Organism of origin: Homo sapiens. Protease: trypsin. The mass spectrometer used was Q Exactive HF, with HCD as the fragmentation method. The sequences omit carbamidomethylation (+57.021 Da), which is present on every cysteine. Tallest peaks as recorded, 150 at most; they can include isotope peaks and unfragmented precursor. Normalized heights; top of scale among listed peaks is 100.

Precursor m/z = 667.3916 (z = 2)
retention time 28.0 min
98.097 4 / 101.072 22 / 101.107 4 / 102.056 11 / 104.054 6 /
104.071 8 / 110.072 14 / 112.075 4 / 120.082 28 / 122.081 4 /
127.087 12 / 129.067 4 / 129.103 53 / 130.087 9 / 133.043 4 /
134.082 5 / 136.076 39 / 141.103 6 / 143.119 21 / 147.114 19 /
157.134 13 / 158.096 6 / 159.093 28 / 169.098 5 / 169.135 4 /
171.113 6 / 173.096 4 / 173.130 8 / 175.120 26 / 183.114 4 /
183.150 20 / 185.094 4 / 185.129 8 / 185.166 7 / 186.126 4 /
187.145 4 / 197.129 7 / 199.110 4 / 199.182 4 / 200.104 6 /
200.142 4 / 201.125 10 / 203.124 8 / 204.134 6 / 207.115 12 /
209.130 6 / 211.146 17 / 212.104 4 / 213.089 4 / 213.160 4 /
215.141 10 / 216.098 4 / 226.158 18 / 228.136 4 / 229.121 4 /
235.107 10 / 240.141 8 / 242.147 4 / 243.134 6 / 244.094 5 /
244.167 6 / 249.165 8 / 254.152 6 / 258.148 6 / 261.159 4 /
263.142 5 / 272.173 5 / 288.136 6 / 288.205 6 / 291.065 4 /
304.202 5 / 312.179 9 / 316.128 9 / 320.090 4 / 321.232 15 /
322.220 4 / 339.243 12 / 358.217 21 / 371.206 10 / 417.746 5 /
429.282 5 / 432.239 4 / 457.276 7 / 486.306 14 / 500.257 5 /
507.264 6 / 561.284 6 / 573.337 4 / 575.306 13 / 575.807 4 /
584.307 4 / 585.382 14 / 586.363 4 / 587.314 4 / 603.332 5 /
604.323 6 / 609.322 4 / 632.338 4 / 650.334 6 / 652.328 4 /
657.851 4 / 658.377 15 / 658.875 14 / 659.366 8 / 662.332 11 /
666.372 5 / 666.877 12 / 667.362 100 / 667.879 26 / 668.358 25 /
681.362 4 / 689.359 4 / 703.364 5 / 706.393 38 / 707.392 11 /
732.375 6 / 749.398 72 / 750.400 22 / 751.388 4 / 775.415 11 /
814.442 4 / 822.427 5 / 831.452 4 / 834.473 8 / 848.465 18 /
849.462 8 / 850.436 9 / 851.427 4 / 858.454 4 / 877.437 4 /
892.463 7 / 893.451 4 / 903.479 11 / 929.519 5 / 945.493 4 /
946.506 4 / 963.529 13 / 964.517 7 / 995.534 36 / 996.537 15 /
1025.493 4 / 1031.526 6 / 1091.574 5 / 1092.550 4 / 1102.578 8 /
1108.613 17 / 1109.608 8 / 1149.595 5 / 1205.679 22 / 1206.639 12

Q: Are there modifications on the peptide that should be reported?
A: Negative.

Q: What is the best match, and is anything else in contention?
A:
* KPIFVPLSNYR	confident

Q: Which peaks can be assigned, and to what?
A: 749.398 -> y6 | 136.076 -> Y immonium | 995.534 -> y8 | 120.082 -> F immonium | 175.120 -> y1 | 750.400 -> y6 isotope | 1205.679 -> y10 | 358.217 -> internal-PIF | 226.158 -> b2 | 848.465 -> y7 | 1108.613 -> y9 | 658.377 -> precursor-H2O++ | 996.537 -> y8 isotope | 321.232 -> b3-H2O | 486.306 -> b4 | 585.382 -> b5 | 658.875 -> precursor-H2O++ isotope | 339.243 -> b3 | 849.462 -> y7 isotope | 1109.608 -> y9 isotope | 732.375 -> y6-NH3 | 158.096 -> y1-NH3 | 209.130 -> b2-NH3 | 1091.574 -> y9-NH3 | 603.332 -> y10++ | 831.452 -> y7-NH3 | 101.107 -> a1 | 322.220 -> b3-NH3

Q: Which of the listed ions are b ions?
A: b2, b3, b4 and b5.

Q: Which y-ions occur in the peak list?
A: y1, y6, y7, y8, y9 and y10.

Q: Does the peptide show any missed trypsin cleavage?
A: No site was missed.